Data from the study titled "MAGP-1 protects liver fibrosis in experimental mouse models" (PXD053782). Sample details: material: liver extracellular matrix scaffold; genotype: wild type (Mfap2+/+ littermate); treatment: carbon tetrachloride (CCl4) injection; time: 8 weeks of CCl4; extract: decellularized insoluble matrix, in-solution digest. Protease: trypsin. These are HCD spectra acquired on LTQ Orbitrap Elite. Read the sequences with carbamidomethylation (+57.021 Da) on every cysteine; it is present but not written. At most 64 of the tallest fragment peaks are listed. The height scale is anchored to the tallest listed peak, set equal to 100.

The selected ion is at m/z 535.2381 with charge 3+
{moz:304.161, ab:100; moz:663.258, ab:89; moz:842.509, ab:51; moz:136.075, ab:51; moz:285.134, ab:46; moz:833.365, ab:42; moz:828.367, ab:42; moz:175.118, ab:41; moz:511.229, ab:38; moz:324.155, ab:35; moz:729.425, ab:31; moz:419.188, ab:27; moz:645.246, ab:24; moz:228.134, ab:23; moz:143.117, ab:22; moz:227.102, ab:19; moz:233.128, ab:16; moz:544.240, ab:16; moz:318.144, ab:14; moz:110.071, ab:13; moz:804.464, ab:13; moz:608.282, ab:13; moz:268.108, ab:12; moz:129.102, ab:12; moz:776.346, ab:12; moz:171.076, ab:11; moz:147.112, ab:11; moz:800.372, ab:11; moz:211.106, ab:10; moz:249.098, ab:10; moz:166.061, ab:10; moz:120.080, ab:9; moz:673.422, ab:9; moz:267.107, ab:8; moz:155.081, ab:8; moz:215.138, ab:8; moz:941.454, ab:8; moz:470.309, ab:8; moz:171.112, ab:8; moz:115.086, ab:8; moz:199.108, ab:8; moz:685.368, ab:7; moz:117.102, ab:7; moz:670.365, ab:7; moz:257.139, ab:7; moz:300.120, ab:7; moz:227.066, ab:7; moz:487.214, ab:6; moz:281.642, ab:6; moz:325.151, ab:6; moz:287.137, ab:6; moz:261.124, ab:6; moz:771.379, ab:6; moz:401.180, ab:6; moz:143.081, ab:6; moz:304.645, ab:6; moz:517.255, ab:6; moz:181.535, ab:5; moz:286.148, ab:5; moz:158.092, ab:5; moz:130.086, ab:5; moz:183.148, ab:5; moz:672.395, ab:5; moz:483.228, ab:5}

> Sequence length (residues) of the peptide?
13 residues in total.

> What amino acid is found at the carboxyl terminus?
Arginine, R.

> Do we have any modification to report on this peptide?
Yes, the peptide bears deamidation on Q12.

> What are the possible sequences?
FHPEPYGLEDDQ(deam)R, confident

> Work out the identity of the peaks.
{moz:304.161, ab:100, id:y2; moz:663.258, ab:89, id:y5; moz:842.509, ab:51, id:?; moz:136.075, ab:51, id:immonium Y; moz:285.134, ab:46, id:b2; moz:833.365, ab:42, id:y7; moz:828.367, ab:42, id:b7; moz:175.118, ab:41, id:y1; moz:511.229, ab:38, id:b4; moz:324.155, ab:35, id:internal PEP; moz:729.425, ab:31, id:?; moz:419.188, ab:27, id:y3; moz:645.246, ab:24, id:y5-H2O; moz:228.134, ab:23, id:?; moz:143.117, ab:22, id:internal GL-CO; moz:227.102, ab:19, id:internal PE; moz:233.128, ab:16, id:internal PY-CO; moz:544.240, ab:16, id:internal PEPYG; moz:318.144, ab:14, id:internal PYG; moz:110.071, ab:13, id:immonium H; moz:804.464, ab:13, id:?; moz:608.282, ab:13, id:b5; moz:268.108, ab:12, id:?; moz:129.102, ab:12, id:?; moz:776.346, ab:12, id:y6; moz:171.076, ab:11, id:?; moz:147.112, ab:11, id:?; moz:800.372, ab:11, id:a7; moz:211.106, ab:10, id:?; moz:249.098, ab:10, id:?; moz:166.061, ab:10, id:?; moz:120.080, ab:9, id:immonium F; moz:673.422, ab:9, id:?; moz:267.107, ab:8, id:?; moz:155.081, ab:8, id:?; moz:215.138, ab:8, id:?; moz:941.454, ab:8, id:b8; moz:470.309, ab:8, id:?; moz:171.112, ab:8, id:internal GL; moz:115.086, ab:8, id:?; moz:199.108, ab:8, id:internal PE-CO; moz:685.368, ab:7, id:?; moz:117.102, ab:7, id:?; moz:670.365, ab:7, id:?; moz:257.139, ab:7, id:a2; moz:300.120, ab:7, id:?; moz:227.066, ab:7, id:?; moz:487.214, ab:6, id:?; moz:281.642, ab:6, id:?; moz:325.151, ab:6, id:?; moz:287.137, ab:6, id:y2-NH3; moz:261.124, ab:6, id:internal PY; moz:771.379, ab:6, id:?; moz:401.180, ab:6, id:y3-H2O; moz:143.081, ab:6, id:?; moz:304.645, ab:6, id:b5++; moz:517.255, ab:6, id:?; moz:181.535, ab:5, id:?; moz:286.148, ab:5, id:?; moz:158.092, ab:5, id:y1-NH3; moz:130.086, ab:5, id:?; moz:183.148, ab:5, id:?; moz:672.395, ab:5, id:?; moz:483.228, ab:5, id:?}

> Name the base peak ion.
m/z 304.161 is due to y2, that is, the last 2 residues (QR), charge 1+.

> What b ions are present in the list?
b2, b4, b5, b7 and b8.